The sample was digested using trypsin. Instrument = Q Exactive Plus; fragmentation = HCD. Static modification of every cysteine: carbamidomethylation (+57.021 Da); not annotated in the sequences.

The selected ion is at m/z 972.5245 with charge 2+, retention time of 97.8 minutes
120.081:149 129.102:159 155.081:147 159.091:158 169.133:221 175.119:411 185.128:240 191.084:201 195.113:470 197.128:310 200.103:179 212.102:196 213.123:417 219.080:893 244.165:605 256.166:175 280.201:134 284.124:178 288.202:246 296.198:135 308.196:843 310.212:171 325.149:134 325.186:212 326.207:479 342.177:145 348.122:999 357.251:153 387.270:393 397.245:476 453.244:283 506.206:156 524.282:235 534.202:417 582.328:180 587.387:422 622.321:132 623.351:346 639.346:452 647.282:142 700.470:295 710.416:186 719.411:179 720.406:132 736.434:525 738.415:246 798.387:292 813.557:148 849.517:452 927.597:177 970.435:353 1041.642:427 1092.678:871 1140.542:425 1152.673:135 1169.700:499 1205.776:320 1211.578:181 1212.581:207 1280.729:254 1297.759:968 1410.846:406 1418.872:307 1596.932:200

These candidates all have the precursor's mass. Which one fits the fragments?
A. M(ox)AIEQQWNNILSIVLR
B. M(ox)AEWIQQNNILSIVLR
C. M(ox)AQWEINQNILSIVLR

(B)
Totals of matched b and y ions: 9 for A, 16 for B and 9 for C.

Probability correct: 99%
Labelled peaks: 155.081 is b2-CH4SO, 159.091 is imm(W), 175.119 is y1, 191.084 is a2, 219.080 is b2, 284.124 is b3-CH4SO, 288.202 is y2, 342.177 is internal NNI, 348.122 is b3, 387.270 is y3, 506.206 is a4, 534.202 is b4, 587.387 is y5, 647.282 is b5, 700.470 is y6, 813.557 is y7, 927.597 is y8, 1041.642 is y9, 1152.673 is y10-NH3, 1169.700 is y10, 1280.729 is y11-NH3, 1297.759 is y11, 1410.846 is y12, 1596.932 is y13